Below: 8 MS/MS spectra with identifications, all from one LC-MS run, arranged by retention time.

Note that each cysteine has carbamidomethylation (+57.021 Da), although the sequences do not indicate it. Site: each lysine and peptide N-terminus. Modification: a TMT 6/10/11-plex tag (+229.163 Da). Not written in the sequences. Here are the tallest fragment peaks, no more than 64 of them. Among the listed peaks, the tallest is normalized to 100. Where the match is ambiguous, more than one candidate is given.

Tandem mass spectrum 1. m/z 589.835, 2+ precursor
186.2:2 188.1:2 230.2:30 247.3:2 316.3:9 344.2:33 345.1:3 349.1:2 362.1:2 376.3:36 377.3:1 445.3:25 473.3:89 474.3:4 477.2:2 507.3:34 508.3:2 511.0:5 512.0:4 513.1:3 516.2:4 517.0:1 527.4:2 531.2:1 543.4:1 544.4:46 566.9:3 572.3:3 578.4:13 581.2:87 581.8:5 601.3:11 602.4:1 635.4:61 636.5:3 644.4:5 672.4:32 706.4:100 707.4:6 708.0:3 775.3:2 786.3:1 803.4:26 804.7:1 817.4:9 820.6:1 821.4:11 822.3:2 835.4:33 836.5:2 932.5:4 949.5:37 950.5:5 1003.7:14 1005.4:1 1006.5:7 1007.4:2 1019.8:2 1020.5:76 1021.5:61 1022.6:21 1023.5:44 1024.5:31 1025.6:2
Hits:
1) NEAGAMK | high
Formula: C44[13C]8H89N11[15N]2O15S | Monoisotopic mass: 1177.6531 Da | Backbone bonds with an ion: 6 of 6 | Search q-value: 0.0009 | Source protein: Zinc finger CCCH-type antiviral protein 1 (Zc3hav1, Q3UPF5) | Taxon: Mus musculus | Observed mass: 1177.655 Da | Order taken from the database: none
Annotation: a1 316.3 | b1 344.2 | y1 376.3 | y1 13C 377.3 | a2 445.3 | b2 473.3 | b2 13C 474.3 | y2 507.3 | y2 13C 508.3 | a3 516.2 | b3 544.4 | y3 578.4 | precursor-H2O^2 581.2 | b4 601.3 | b4 13C 602.4 | y4 635.4 | y4 13C 636.5 | a5 644.4 | b5 672.4 | y5 706.4 | y5 13C 707.4 | b6 803.4 | y6-H2O 817.4 | y6 835.4 | y6 13C 836.5

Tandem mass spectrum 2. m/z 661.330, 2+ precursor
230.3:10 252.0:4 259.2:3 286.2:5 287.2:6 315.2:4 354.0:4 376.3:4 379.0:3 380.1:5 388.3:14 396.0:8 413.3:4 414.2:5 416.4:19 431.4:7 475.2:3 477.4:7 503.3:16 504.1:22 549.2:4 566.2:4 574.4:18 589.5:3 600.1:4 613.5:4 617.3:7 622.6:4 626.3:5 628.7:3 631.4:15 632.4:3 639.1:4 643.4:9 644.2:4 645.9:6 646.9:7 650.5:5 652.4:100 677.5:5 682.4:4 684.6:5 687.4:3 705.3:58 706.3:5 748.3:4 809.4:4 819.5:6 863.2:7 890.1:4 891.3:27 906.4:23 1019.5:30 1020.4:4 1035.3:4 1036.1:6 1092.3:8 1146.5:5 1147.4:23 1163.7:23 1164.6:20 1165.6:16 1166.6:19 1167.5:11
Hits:
1) GESAMWQQR | high
Formula: C53[13C]4H89N16[15N]O17S | Monoisotopic mass: 1320.6448 Da | Backbone bonds with an ion: 8 of 8 | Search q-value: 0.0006 | Source protein: Golgin subfamily A member 2 (Golga2, Q921M4) | Taxon: Mus musculus | Observed mass: 1320.645 Da | Order taken from the database: none
Annotation: a1 259.2 | y2-NH3 286.2 | b1 287.2 | a2 388.3 | y3-H2O 413.3 | y3-NH3 414.2 | b2 416.4 | y3 431.4 | a3 475.2 | b3 503.3 | b4 574.4 | y4 617.3 | precursor-H2O^2 652.4 | b5-H2O 687.4 | b5 705.3 | b5 13C 706.3 | y5 748.3 | y6 819.5 | b6 891.3 | y7 906.4 | b7 1019.5 | b7 13C 1020.4 | b8 1147.4

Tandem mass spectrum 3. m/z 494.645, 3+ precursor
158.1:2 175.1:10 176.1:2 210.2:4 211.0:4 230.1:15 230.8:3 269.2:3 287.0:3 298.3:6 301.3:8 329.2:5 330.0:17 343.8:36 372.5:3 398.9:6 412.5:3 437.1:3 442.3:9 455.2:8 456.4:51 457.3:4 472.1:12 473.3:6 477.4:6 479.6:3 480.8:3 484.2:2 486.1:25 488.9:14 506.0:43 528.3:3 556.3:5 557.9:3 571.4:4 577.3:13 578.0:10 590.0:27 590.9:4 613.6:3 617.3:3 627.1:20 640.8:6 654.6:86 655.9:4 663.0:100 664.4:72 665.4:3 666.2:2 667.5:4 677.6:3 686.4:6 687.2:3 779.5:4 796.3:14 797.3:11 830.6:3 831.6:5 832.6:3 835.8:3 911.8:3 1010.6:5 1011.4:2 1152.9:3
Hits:
1) VKPQVPAER | high
Formula: C61[13C]8H118N16[15N]2O17 | Monoisotopic mass: 1480.9131 Da | Backbone bonds with an ion: 6 of 8 | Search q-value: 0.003 | Source protein: Ubiquitin carboxyl-terminal hydrolase 8 (Usp8, Q80U87) | Taxon: Mus musculus | Observed mass: 1480.913 Da | Order taken from the database: P3-Q4, P6-A7
Annotation: y1 175.1 | b1 329.2 | b2^2 343.8 | b4^2 456.4 | y4 472.1 | precursor-H2O^3 488.9 | b5^2 506.0 | y5 571.4 | y8^2 577.3 | b7^2 590.0 | b8^2 654.6 | b2 686.4 | y7 796.3 | b5 1010.6 | b5 13C 1011.4

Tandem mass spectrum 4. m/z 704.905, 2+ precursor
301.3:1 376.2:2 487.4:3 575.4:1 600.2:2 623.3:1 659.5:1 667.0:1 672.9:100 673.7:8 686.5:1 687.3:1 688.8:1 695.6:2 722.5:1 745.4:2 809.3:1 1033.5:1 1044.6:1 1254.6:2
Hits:
1) AWLSM(+15.99)AQK | fairly high
Formula: C58[13C]8H107N13[15N]2O16S | Monoisotopic mass: 1407.7950 Da | Backbone bonds with an ion: 3 of 7 | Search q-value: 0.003 | Source protein: Spectrin beta chain, erythrocytic (Sptb, P15508) | Taxon: Mus musculus | Observed mass: 1407.795 Da | Order taken from the database: A1-L3, M5-Q7
Annotation: y1 376.2 | b3 600.2 | b4 687.3 | b7 1033.5

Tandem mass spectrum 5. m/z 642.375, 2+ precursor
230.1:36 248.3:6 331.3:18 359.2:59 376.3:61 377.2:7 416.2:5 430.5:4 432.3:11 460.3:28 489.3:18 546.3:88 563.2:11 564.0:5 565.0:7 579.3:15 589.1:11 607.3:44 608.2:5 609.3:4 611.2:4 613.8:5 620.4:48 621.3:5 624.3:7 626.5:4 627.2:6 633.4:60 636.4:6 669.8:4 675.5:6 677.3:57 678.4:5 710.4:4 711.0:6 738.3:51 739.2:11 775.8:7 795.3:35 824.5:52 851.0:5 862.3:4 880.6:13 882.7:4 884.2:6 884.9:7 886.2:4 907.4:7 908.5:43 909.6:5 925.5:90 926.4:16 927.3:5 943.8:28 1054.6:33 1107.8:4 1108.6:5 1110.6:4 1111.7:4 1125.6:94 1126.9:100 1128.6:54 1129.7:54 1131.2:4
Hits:
1) ETFMGLK | high
Formula: C53[13C]8H100N10[15N]2O15S | Monoisotopic mass: 1282.7361 Da | Backbone bonds with an ion: 6 of 6 | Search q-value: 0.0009 | Source protein: Caspase-3 (Casp3, P70677) | Taxon: Mus musculus | Observed mass: 1282.735 Da | Order taken from the database: none
Annotation: a1 331.3 | b1 359.2 | y1 376.3 | y1 13C 377.2 | a2 432.3 | b2 460.3 | y2 489.3 | y3 546.3 | a3 579.3 | b3 607.3 | b3 13C 608.2 | precursor-H2O^2 633.4 | y4 677.3 | y4 13C 678.4 | a4 710.4 | b4 738.3 | b4 13C 739.2 | b5 795.3 | y5 824.5 | y6-H2O 907.4 | b6 908.5 | b6 13C 909.6 | y6 925.5 | y6 13C 926.4

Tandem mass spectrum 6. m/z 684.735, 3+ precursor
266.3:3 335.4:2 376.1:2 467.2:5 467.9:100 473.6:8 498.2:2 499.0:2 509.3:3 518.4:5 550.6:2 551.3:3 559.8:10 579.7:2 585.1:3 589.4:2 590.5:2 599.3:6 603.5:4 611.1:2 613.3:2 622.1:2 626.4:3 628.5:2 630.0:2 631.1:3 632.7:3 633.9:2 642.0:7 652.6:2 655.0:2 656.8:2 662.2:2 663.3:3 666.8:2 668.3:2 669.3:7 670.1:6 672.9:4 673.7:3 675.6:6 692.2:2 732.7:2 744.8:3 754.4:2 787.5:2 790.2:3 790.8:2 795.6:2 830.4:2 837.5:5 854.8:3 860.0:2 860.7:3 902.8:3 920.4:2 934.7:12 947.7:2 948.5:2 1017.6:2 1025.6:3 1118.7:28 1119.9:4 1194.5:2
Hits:
1) QSGTPGFLTPPAPVPK | fairly high
Formula: C90[13C]8H156N20[15N]2O25 | Monoisotopic mass: 2051.1821 Da | Backbone bonds with an ion: 5 of 15 | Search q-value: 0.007 | Source protein: Serine/threonine-protein kinase WNK1 (Wnk1, P83741) | Taxon: Mus musculus | Observed mass: 2051.183 Da | Order taken from the database: Q1-T4, P5-L8, P11-V14, P15-K16
Annotation: y7^2 467.9 | y2 473.6 | y8^2 518.4 | b9^2 559.8 | b4 603.5 | y6 837.5 | y7 934.7 | b8 1017.6 | b9 1118.7

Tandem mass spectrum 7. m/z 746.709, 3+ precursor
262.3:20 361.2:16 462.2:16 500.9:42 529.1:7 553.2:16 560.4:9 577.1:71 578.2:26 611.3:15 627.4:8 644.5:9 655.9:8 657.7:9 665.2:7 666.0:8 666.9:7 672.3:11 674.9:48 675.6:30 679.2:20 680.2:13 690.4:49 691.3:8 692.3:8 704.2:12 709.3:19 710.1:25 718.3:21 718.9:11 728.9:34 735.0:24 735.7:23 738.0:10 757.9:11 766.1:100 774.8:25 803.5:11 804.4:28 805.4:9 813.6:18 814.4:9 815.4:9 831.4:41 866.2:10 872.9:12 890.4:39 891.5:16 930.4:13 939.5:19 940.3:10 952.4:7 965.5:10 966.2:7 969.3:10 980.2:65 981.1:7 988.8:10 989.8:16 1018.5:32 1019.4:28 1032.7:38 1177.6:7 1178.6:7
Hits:
1) DWDSATLSNESLLDTVSR | high
Formula: C92[13C]4H153N24[15N]O36 | Monoisotopic mass: 2237.1015 Da | Backbone bonds with an ion: 10 of 17 | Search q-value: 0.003 | Observed mass: 2237.105 Da | Order taken from the database: D1-A5, T6-L7, S8-E10
Annotation: y2 262.3 | y3 361.2 | y4 462.2 | y5 577.1 | y5 13C 578.2 | y11^2 611.3 | b10-H2O^2 666.0 | y6-H2O 672.3 | b10^2 674.9 | y6 690.4 | y6 13C 691.3 | b11^2 or y13^2 718.3 | b12-H2O^2 766.1 | b12^2 774.8 | y7 803.5 | b5 804.4 | b5 13C 805.4 | b13^2 831.4 | y8 890.4 | y8 13C 891.5 | b15-H2O^2 930.4 | b15^2 939.5 | b16-H2O^2 980.2 | b7 1018.5 | b17^2 1032.7

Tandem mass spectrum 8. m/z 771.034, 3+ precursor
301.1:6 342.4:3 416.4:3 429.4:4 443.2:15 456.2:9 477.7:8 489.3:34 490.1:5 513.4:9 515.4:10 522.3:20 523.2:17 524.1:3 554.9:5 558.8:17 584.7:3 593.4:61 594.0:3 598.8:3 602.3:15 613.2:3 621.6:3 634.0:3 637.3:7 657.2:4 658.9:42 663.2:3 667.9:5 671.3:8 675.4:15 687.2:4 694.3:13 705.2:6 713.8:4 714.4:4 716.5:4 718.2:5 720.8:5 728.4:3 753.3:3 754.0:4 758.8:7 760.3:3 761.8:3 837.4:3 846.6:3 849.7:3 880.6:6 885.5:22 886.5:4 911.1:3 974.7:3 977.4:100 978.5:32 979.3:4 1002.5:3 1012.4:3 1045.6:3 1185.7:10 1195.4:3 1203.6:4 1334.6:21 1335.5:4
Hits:
1) SVVCPICASMPWGDPSYR | high
Formula: C98[13C]4H156N25[15N]O29S3 | Monoisotopic mass: 2310.0798 Da | Backbone bonds with an ion: 12 of 17 | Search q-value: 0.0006 | Source protein: E3 ubiquitin-protein ligase RNF114 (Rnf114, Q9ET26) | Taxon: Mus musculus | Observed mass: 2310.080 Da | Order taken from the database: S1-V2, P5-I6, P15-R18
Annotation: b2 416.4 | b6^2 443.2 | y8^2 489.3 | b3 515.4 | y4 522.3 | y9^2 554.9 | b8^2 558.8 | b9-H2O^2 593.4 | b9^2 602.3 | y11^2 634.0 | y5 637.3 | b10-H2O^2 658.9 | b10^2 667.9 | b4 675.4 | y6 694.3 | y12^2 713.8 | b11^2 716.5 | b6 885.5 | y8 977.4 | y8 13C 978.5 | b7 1045.6 | b9-H2O 1185.7 | b9 1203.6 | b10 1334.6 | b10 13C 1335.5

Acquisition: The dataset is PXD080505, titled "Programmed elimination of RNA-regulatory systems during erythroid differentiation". Organisms in this study: Homo sapiens and Mus musculus. Sample details: material: sorted blood reticulocytes; method: TMT multiplexed, SPS-MS3 with FAIMS; fraction: BPRP fraction 12. The digestion used trypsin. The data were collected using CID fragmentation. Low-resolution MS/MS; allow 0.5 m/z on fragment masses.